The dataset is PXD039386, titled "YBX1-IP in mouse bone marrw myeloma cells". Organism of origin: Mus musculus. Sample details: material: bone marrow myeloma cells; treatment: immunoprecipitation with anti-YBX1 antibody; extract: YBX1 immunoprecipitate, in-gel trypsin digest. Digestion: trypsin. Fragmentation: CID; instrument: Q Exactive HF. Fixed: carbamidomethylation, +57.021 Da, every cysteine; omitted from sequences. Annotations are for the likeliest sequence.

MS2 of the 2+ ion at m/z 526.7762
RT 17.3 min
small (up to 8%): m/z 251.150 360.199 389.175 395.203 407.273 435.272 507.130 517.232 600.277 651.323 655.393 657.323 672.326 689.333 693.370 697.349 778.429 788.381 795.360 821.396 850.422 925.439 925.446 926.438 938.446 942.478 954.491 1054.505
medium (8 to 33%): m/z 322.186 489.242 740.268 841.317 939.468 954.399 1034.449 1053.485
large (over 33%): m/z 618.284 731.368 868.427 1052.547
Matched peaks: y2 (322.186), y3 (435.272), b4 (489.242), b5-H2O (600.277), b5 (618.284), b6 (731.368), y7 (939.468), p (1052.547)
Candidate: LDYPEIFR - 0.70; alternatively anything else - 0.30
Neutral mass: 1051.538 Da